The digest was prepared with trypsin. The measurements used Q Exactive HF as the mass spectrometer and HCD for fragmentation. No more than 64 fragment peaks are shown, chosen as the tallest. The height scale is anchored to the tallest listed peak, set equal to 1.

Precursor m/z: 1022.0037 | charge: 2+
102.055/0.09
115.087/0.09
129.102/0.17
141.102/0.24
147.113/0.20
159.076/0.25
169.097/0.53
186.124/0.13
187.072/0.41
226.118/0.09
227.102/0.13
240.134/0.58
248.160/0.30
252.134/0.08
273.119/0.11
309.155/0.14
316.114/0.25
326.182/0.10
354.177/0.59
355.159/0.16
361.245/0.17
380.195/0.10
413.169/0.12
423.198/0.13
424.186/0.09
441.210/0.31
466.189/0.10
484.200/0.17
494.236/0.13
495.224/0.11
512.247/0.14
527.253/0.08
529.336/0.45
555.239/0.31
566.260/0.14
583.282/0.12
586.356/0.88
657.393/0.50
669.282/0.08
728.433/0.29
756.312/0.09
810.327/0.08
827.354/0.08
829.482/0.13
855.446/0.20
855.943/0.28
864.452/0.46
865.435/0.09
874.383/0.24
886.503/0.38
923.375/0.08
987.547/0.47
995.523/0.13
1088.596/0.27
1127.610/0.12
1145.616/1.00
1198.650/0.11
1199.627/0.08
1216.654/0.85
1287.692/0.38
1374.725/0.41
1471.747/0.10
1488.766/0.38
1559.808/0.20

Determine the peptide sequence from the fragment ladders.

The precursor has m/z 1022.0037 and charge 2+, which gives a neutral mass of 2041.993 Da.

y-ion series, C-terminus onward, starting at 19.018 (water plus a proton):
y1 147.113: +128.095 = K
y2 248.160: +101.047 = T
y3 361.245: +113.085 = L/I
y5 529.336: +168.091 = a gap that may be A + P (this step gives no order)
y6 586.356: +57.020 = G
y7 657.393: +71.037 = A
y8 728.433: +71.040 = A
y9 829.482: +101.049 = T
y10 886.503: +57.021 = G
y11 987.547: +101.044 = T
y12 1088.596: +101.049 = T
y13 1145.616: +57.020 = G
y14 1216.654: +71.038 = A
y15 1287.692: +71.038 = A
y16 1374.725: +87.033 = S
y17 1488.766: +114.041 = N
y18 1559.808: +71.042 = A
Gap between the last y ion and the whole peptide (MH+): 483.19 = an unread stretch

b-ion series, N-terminus onward, starting at 1.007 (a proton):
b? 187.072: +186.065 = a gap that may be W, or A + D, or E + G (this step gives no order)
b? 316.114: +129.042 = E
b? 413.169: +97.055 = P
b? 484.200: +71.031 = A
b? 555.239: +71.039 = A
b? 669.282: +114.043 = N
b? 756.312: +87.030 = S
b? 827.354: +71.042 = A

These steps get as far as <gap 186.065>EPAANSAAGTTGTAAG<gap 168.091>LTK, leaving the gaps open. Leu and Ile weigh the same, so both are written L.

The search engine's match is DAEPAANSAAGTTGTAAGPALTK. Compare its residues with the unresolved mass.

186.065 = DA (calculated 186.064)
168.091 = PA (calculated 168.090)
Total: 2041.992 Da calculated, 2041.993 Da from the precursor.

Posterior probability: 0.99
Peak assignments:
147.113,y1
248.160,y2
361.245,y3
529.336,y5
586.356,y6
657.393,y7
728.433,y8
829.482,y9
886.503,y10
987.547,y11
1088.596,y12
1145.616,y13
1216.654,y14
1287.692,y15
1374.725,y16
1488.766,y17
1559.808,y18
864.452,y20^2
187.072,b2
316.114,b3
413.169,b4
484.200,b5
555.239,b6
669.282,b7
756.312,b8
827.354,b9
129.102,y1-H2O
1127.610,y13-H2O
1198.650,y14-H2O
1199.627,y14-NH3
1471.747,y17-NH3
855.446,y20-H2O^2
855.943,y20-NH3^2
466.189,b5-H2O
810.327,b9-NH3
159.076,a2
141.102,int(PA-CO)
169.097,int(PA)
226.118,int(AGP)
227.102,int(EP)
240.134,int(PAA)
273.119,int(ANS)
354.177,int(PAAN)
441.210,int(PAANS)
512.247,int(PAANSA)
102.055,imm E